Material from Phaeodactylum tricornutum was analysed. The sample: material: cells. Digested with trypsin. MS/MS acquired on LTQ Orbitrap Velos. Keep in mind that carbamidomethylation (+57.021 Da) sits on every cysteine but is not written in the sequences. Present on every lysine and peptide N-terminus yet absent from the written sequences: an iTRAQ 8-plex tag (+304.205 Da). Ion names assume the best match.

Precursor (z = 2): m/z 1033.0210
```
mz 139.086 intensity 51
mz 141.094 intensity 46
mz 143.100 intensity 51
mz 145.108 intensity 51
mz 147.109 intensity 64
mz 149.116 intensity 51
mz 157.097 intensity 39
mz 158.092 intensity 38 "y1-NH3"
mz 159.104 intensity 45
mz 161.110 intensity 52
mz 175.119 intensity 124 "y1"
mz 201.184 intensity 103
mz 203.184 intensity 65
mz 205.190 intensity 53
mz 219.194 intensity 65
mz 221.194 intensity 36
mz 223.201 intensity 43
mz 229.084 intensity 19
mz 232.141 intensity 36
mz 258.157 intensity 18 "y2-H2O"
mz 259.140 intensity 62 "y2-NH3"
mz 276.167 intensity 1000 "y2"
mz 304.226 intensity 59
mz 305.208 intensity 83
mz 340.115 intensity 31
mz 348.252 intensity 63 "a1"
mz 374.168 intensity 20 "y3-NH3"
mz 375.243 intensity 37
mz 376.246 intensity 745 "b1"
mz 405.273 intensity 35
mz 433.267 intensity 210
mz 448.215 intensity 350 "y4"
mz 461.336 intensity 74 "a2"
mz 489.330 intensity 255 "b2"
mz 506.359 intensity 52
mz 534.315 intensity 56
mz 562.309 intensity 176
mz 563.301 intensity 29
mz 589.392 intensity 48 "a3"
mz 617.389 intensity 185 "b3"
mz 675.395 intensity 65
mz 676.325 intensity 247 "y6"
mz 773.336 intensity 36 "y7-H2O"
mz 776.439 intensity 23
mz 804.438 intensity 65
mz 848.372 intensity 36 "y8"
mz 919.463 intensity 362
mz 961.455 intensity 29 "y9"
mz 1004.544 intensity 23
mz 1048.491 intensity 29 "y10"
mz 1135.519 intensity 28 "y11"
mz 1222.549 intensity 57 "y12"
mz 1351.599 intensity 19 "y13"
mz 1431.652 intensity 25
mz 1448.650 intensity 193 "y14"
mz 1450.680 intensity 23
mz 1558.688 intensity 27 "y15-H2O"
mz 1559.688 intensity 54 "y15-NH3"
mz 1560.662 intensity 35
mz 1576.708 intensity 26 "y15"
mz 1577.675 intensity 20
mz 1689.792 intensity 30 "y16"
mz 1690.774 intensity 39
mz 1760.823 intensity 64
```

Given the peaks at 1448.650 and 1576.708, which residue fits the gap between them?
Taking the difference yields 128.058, in agreement with glutamine (Q), residue mass 128.059.

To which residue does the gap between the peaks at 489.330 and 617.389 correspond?
The match is glutamine (Q): gap 128.059, residue mass 128.059.

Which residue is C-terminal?
Arginine (R)

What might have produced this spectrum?
#1 AIQPESSSLGDLDGDTR, probability 99%

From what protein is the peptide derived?
CS domain-containing protein (PTTT1_LOCUS4464, A0A8J9WZX5), residues 120 to 136.

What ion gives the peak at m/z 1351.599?
Peak m/z 1351.599 -> y13: the last 13 residues (ESSSLGDLDGDTR), charge 1+.

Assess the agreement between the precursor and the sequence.
The m/z calculates to 1033.0212, so the error is -0.2 ppm.

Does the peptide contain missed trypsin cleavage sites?
Missed sites: 0.